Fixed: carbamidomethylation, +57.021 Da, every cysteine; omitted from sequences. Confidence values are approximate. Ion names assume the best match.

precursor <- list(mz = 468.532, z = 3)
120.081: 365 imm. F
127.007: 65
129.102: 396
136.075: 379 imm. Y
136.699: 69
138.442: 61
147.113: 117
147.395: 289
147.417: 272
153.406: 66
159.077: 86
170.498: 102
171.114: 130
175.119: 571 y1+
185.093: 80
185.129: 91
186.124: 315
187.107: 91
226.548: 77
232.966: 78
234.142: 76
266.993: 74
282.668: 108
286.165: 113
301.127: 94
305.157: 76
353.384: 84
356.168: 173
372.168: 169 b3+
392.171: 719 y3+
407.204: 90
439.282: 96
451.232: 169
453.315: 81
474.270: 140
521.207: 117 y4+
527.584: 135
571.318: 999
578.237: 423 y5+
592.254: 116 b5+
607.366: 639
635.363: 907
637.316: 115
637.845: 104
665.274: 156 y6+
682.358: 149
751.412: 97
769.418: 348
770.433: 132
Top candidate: AYHYGFSGEGCR
Reliability: near certain
PTMs: only the fixed ones
Molecular formula: C61H82N18O19S
Theoretical neutral mass: 1402.5724 Da
Matched intensity: 29%
Protein: Laminin subunit gamma-1 (LOC113499965, A0A7E5W6Z5)
Location: 976-987
Neutral mass: 1402.574 Da

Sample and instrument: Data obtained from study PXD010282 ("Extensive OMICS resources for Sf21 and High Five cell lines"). Species listed for the study: Spodoptera frugiperda and Trichoplusia ni. Proteogenomic resource study building genome assemblies and gene predictions for the insect cell lines Sf21 (Spodoptera frugiperda) and High Five (Trichoplusia ni). Deep proteomes of each cell line were acquired to validate predicted genes; there is no experimental treatment. Sample details: strain: High Five; material: cells; extract: tryptic peptides, high pH reversed-phase prefractionated; method: MaxQuant Andromeda peak list, HCD FTMS. The sample was digested using trypsin. Fragment peaks have been charge-reduced to 1+ wherever their charge could be determined.